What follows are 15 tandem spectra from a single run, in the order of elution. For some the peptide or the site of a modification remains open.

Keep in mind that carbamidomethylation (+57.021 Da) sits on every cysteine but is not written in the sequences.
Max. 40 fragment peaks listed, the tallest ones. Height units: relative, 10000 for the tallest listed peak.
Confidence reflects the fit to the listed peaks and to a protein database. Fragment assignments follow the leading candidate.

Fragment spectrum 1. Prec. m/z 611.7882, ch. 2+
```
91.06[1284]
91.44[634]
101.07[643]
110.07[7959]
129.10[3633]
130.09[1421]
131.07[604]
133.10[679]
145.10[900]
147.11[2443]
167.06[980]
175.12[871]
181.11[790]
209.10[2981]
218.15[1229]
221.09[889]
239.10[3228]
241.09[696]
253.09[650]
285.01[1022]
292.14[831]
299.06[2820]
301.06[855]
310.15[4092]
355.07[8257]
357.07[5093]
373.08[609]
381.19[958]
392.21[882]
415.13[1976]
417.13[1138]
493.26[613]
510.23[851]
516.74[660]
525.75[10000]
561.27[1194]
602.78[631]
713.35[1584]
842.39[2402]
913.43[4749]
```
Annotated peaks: 110.07 = imm H, 129.10 = y1-H2O, 130.09 = y1-NH3, 145.10 = a2, 147.11 = y1, 181.11 = internal AH-CO, 209.10 = internal AH, 218.15 = y2, 292.14 = b3-H2O, 310.15 = b3, 381.19 = b4, 392.21 = y4, 493.26 = y5, 510.23 = b5, 516.74 = y10-H2O++, 525.75 = y10++, 561.27 = y11++, 602.78 = precursor-H2O++, 713.35 = y7, 842.39 = y8, 913.43 = y9
Top hit: TAHAEGYTSSAK - 99%
Modified residues: none
Elemental formula: C51H79N15O20
Intensity explained: 61%
Observed mass: 1221.562 Da

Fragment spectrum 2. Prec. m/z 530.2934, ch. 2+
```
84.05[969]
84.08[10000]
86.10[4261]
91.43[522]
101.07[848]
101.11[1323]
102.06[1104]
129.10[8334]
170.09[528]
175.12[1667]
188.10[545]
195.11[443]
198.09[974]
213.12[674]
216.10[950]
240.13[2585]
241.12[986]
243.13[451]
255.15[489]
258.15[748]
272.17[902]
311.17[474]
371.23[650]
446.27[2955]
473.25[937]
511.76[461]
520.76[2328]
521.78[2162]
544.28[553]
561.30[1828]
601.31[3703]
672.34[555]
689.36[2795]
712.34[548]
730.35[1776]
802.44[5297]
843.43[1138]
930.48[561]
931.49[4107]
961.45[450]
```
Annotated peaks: 84.05 = imm E-H2O, 84.08 = imm K-NH3, 86.10 = imm L/I, 101.07 = imm Q, 101.11 = a1, 102.06 = imm E, 175.12 = y1, 240.13 = b2-H2O, 241.12 = b2-NH3, 243.13 = internal EI, 258.15 = b2, 371.23 = b3, 446.27 = y4, 521.78 = precursor-NH3++, 561.30 = y5, 672.34 = y6-NH3, 689.36 = y6, 802.44 = y7, 931.49 = y8
Top hit: KEIQN[Deamidated]GTLR - 99%
Modified residues: deamidation on N5
Elemental formula: C44H78N14O16
Intensity explained: 62%
Observed mass: 1058.572 Da

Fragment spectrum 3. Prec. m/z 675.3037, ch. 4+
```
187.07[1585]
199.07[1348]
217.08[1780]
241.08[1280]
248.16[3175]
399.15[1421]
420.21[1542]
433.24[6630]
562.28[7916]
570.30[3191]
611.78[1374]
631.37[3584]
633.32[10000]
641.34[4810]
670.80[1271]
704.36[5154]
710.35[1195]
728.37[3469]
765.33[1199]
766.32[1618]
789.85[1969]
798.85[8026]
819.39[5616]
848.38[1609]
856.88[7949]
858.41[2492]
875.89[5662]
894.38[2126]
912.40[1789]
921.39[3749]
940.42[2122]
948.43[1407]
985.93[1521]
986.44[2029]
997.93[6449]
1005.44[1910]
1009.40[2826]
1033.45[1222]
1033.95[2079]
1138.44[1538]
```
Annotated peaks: 187.07 = internal EG, 199.07 = internal SE-H2O, 217.08 = internal SE, 248.16 = y2, 399.15 = internal PGED, 420.21 = b9-H2O++, 433.24 = y4, 562.28 = y5, 570.30 = b6, 633.32 = y6, 641.34 = b7, 670.80 = precursor-H2O++++, 704.36 = y7, 710.35 = b8-H2O, 728.37 = b8, 789.85 = b17-H2O++, 798.85 = b17++, 819.39 = y8, 848.38 = y18-NH3++, 856.88 = y18++, 875.89 = b19++, 912.40 = y19-H2O++, 921.39 = y19++, 940.42 = b20++, 948.43 = y9, 985.93 = y20++, 986.44 = b10, 997.93 = b21++, 1005.44 = y10, 1033.45 = b22++, 1033.95 = b22++ M+1
Top hit: KAQGGQASEEGADRN[Ammonia-loss]GGPGEDAAEGQTK - 65%
Observed mass: 2697.186 Da

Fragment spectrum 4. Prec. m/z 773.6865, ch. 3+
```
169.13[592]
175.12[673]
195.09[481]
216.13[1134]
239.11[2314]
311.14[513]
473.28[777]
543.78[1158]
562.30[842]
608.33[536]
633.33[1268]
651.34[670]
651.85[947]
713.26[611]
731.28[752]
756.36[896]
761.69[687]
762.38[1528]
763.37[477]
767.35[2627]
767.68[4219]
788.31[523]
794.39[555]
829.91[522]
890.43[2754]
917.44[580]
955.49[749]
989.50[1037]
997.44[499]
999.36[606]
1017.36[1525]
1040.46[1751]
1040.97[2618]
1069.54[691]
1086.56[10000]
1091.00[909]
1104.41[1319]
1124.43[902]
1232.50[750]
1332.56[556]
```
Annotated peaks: 175.12 = y1, 216.13 = internal SK, 239.11 = b2, 543.78 = y10++, 562.30 = y5, 633.33 = y6, 651.34 = y12++, 651.85 = y12++ M+1, 713.26 = b7-H2O, 731.28 = b7, 762.38 = y7, 767.35 = precursor-H2O+++, 767.68 = precursor-NH3+++, 788.31 = b8, 794.39 = y15++, 829.91 = y16++, 890.43 = y8, 989.50 = y9, 999.36 = b10-H2O, 1017.36 = b10, 1040.46 = y20++, 1040.97 = y20++ M+1, 1069.54 = y10-NH3, 1086.56 = y10, 1091.00 = y21++, 1104.41 = b11, 1232.50 = b12
Top hit: HTSCSSAGNDSKPVQEASNVSR isolated at M+1 - 99%
Modified residues: only the fixed ones
Elemental formula: C90H148N32O38S
Intensity explained: 84%
Observed mass: 2318.038 Da (M+1 peak)

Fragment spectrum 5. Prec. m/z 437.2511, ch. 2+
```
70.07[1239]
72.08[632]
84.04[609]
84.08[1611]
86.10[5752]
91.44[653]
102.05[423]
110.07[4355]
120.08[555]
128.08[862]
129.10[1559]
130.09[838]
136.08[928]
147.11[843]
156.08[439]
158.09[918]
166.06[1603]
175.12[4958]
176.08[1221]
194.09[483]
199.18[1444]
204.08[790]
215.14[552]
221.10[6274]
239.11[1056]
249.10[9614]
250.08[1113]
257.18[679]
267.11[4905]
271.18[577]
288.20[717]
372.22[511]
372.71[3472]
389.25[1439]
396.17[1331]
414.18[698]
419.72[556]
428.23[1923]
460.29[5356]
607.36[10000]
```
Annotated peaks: -
Top hit: unknown
Observed mass: 872.488 Da

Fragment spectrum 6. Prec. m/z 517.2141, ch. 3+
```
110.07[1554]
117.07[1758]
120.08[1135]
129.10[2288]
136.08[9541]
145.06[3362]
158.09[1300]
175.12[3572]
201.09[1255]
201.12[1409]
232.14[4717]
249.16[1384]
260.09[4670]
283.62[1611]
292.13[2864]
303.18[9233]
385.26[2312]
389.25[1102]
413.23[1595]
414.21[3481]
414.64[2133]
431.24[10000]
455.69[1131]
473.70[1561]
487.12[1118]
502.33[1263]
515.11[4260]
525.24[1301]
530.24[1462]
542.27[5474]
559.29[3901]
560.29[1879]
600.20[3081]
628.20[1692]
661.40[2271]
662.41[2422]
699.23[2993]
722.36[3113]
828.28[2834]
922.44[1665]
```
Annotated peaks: -
Top hit: not identified
Observed mass: 1548.620 Da

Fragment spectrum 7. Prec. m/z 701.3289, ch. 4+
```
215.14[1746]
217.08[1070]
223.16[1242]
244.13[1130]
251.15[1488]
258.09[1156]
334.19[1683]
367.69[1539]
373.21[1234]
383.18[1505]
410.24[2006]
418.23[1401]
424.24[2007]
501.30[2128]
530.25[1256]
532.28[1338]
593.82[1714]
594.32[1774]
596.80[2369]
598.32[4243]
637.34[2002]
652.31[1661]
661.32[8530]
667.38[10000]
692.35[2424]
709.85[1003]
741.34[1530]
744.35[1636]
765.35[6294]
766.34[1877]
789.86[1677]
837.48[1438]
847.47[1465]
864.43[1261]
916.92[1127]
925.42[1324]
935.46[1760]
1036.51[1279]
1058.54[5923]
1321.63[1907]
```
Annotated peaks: 217.08 = internal SE, 223.16 = a2, 251.15 = b2, 258.09 = internal PC, 334.19 = y6-H3PO4++, 367.69 = b6++, 383.18 = y6++, 424.24 = b7++, 501.30 = y4, 532.28 = b9++, 596.80 = b10++, 637.34 = b5, 652.31 = b11-H2O++, 661.32 = b11++, 667.38 = y6-H3PO4, 692.35 = y13-H3PO4++, 709.85 = b12++, 741.34 = y13++, 765.35 = y6, 789.86 = b13++, 837.48 = y8-H3PO4, 847.47 = b7, 864.43 = y7, 925.42 = b16-H2O++, 935.46 = y8, 1036.51 = y9, 1321.63 = b11
Top hit: HIKEEPLSEEEPCTSTAVPS[Phospho]PEKK - 98%
Modified residues: phosphorylation on S20
Elemental formula: C116H189N30O46PS
Intensity explained: 70%
Observed mass: 2801.286 Da

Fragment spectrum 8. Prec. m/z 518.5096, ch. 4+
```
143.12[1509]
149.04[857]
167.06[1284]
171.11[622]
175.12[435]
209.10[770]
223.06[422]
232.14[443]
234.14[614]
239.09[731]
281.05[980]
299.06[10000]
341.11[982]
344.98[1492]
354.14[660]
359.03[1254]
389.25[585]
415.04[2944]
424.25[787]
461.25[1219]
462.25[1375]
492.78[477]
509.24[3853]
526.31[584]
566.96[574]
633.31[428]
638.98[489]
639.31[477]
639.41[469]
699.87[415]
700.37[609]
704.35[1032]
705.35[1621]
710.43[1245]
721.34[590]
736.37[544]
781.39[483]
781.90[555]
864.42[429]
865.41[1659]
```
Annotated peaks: 175.12 = y1, 389.25 = y3, 424.25 = y7++, 492.78 = y8++, 526.31 = y4, 566.96 = y14+++, 638.98 = y16+++, 699.87 = y12++, 700.37 = y12++ M+1, 710.43 = y6, 781.39 = y13++, 781.90 = y13++ M+1
Top hit: GVTDHYALDDHHALHLTR - 90%
Modified residues: none
Elemental formula: C90H135N29O28
Intensity explained: 16%
Observed mass: 2070.009 Da

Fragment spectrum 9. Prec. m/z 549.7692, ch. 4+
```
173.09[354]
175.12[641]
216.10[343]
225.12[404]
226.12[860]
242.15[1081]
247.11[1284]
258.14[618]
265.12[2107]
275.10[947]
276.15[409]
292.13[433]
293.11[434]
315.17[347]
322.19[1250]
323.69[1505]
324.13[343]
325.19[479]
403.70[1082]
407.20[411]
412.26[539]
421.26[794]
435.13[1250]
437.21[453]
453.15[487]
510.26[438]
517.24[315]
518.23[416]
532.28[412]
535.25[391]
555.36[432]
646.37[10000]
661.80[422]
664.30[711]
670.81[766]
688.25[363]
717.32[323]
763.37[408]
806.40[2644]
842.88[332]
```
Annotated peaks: 225.12 = b2-NH3, 242.15 = b2, 258.14 = y2-H2O, 276.15 = y2, 325.19 = b3-H2O, 407.20 = y3, 517.24 = y4-H2O, 518.23 = y4-NH3, 535.25 = y4, 661.80 = y11-H2O++, 664.30 = y5, 670.81 = y11++, 763.37 = y6
Top hit: LQTAVSQQPNKDVVEQMEK and an aluminium ion in place of three protons (+23.958 Da), position not fixed by the fragments - 40%
Observed mass: 2195.048 Da

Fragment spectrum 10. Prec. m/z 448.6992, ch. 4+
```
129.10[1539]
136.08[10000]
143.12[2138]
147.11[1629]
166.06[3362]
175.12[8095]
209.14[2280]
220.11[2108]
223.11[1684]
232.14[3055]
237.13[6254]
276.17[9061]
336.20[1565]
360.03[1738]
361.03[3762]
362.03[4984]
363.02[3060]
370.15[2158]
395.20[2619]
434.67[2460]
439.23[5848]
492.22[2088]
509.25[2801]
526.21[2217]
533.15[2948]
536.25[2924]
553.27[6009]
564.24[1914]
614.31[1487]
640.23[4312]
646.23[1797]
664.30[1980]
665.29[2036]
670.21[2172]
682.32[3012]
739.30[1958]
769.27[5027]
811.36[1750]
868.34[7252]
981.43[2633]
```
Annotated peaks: 136.08 = imm Y, 175.12 = y1, 209.14 = internal VH-CO, 237.13 = internal VH, 276.17 = y2, 336.20 = b3, 370.15 = b6++, 434.67 = b7++, 439.23 = y3, 533.15 = internal SYE[Cation:Al]E, 536.25 = y4-NH3, 553.27 = y4, 664.30 = y5-H2O, 665.29 = y5-NH3, 682.32 = y5, 739.30 = b6, 811.36 = y6, 868.34 = b7, 981.43 = b8
Top hit: VVHSYEELEENYTR + an aluminium ion in place of three protons (+23.958 Da) (site open) - 90%
Observed mass: 1790.768 Da

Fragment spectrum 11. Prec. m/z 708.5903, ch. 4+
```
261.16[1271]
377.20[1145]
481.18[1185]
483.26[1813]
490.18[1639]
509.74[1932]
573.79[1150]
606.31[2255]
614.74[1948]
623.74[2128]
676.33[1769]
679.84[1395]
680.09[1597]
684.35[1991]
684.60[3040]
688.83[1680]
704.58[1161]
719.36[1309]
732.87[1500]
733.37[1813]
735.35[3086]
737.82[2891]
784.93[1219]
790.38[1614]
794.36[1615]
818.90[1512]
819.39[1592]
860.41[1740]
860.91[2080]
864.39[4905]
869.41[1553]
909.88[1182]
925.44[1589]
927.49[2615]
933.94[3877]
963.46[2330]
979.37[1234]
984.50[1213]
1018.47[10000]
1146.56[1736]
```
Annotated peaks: 377.20 = y3, 483.26 = b5, 606.31 = y5, 676.33 = b12++, 732.87 = b13++, 733.37 = b13++ M+1, 735.35 = y6, 790.38 = b14++, 818.90 = b15++, 860.41 = b16-H2O++, 860.91 = b16-NH3++, 864.39 = y7, 869.41 = b16++, 933.94 = b17++, 963.46 = y8
Top hit: KPAADPEERIDEIDGTEVEETQTEK isolated at M+2 - 90%
Modified residues: none
Elemental formula: C117H189N31O50
Intensity explained: 40%
Observed mass: 2830.332 Da (M+2 peak)

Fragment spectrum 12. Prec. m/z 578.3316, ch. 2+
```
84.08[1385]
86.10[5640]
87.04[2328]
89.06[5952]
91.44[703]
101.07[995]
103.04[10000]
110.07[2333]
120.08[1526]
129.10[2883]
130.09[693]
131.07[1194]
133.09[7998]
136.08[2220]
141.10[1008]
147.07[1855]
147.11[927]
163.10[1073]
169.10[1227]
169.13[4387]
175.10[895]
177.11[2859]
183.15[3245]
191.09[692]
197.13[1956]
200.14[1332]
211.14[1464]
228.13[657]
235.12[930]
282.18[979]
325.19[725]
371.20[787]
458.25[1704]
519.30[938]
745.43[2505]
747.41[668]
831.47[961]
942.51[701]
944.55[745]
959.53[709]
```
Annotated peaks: 84.08 = imm K-NH3, 86.10 = imm L/I, 101.07 = imm Q, 110.07 = imm H, 120.08 = imm F, 129.10 = y1-H2O, 130.09 = y1-NH3, 147.11 = y1, 169.13 = a2, 197.13 = b2, 325.19 = b3, 371.20 = y3, 831.47 = y7, 942.51 = y8-NH3, 959.53 = y8
Top hit: PVQFSLLHSK - 55%
Observed mass: 1154.649 Da

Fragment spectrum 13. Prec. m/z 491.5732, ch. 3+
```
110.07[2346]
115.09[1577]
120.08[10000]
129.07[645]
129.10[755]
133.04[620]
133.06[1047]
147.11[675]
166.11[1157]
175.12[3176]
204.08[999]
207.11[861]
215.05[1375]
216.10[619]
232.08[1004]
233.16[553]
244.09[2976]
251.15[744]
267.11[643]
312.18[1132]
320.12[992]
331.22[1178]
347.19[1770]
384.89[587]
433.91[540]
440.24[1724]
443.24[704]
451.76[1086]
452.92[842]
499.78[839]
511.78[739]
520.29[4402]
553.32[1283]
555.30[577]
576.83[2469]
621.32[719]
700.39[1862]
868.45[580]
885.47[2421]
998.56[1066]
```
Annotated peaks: 110.07 = imm H, 120.08 = imm F, 133.04 = imm C(cam), 175.12 = y1, 204.08 = a2, 216.10 = internal N[Deamidated]Q-CO, 232.08 = b2, 244.09 = internal N[Deamidated]Q, 312.18 = y2, 440.24 = y3, 443.24 = y7++, 499.78 = y8++, 553.32 = y4, 621.32 = y10++, 700.39 = y5, 868.45 = y7-NH3, 885.47 = y7, 998.56 = y8
Top hit: ACN[Deamidated]QLGQFLQHR - 95% or ACNQ[Deamidated]LGQFLQHR - 5%
The peaks do not settle the modification site.
Modified residues: deamidation on N3
Elemental formula: C62H97N21O19S
Intensity explained: 57%
Observed mass: 1471.698 Da

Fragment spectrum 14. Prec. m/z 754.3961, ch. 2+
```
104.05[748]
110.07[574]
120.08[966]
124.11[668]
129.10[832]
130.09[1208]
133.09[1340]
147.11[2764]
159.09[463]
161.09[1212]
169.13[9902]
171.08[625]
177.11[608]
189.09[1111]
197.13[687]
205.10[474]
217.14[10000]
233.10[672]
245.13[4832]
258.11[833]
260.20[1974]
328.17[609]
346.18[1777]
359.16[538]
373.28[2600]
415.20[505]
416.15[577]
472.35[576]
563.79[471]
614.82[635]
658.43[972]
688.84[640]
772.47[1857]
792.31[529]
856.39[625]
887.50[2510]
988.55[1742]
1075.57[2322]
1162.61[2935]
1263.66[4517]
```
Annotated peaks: 104.05 = imm M, 129.10 = y1-H2O, 130.09 = y1-NH3, 147.11 = y1, 159.09 = imm W, 161.09 = internal TS-CO, 171.08 = internal TS-H2O, 189.09 = internal TS, 205.10 = internal MT-CO, 217.14 = a2, 233.10 = internal MT, 245.13 = b2, 260.20 = y2, 328.17 = b3-H2O, 346.18 = b3, 373.28 = y3, 415.20 = b4-H2O, 416.15 = internal N[Deamidated]NW, 472.35 = y4, 658.43 = y5, 688.84 = y12-H2O++, 772.47 = y6, 887.50 = y7, 988.55 = y8, 1075.57 = y9, 1162.61 = y10, 1263.66 = y11
Top hit: LMTSSTN[Deamidated]NWVLIK - 95%
Modified residues: deamidation on N7
Elemental formula: C67H110N16O21S
Intensity explained: 74%
Observed mass: 1506.778 Da

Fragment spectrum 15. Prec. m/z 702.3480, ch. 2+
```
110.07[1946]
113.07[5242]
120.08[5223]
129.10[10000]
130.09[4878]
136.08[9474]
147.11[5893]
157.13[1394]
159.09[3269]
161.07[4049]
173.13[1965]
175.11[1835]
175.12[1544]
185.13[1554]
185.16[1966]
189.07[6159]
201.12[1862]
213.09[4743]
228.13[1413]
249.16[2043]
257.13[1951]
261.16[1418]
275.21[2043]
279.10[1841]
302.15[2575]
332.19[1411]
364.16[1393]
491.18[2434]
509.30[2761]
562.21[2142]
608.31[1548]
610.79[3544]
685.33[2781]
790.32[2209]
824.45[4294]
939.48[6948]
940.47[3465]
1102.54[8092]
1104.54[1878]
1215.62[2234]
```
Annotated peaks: 129.10 = y1-H2O, 130.09 = y1-NH3, 136.08 = imm Y, 147.11 = y1, 161.07 = a2, 173.13 = internal SL-CO, 189.07 = b2, 201.12 = internal SL, 275.21 = y2, 279.10 = internal YD, 302.15 = b3, 509.30 = y4, 608.31 = y10++, 824.45 = y7, 939.48 = y8, 1102.54 = y9, 1215.62 = y10
Top hit: GMIYDSLDYAKK - 99%
Modified residues: none
Elemental formula: C63H98N14O20S
Intensity explained: 57%
Observed mass: 1402.681 Da

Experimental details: This sample is of Mus musculus origin. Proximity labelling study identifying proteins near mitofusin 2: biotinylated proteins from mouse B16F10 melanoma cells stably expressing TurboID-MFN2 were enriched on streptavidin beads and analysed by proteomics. Streptavidin bead pull-down of biotinylated proteins from TurboID-MFN2 expressing cells; LC-MS/MS on Q Exactive. Sample details: strain: B16F10; material: cells; genotype: stable expression of TurboID-MFN2; extract: streptavidin pull-down of biotinylated proteins. The proteins underwent trypsin digestion. Instrument: Q Exactive, HCD.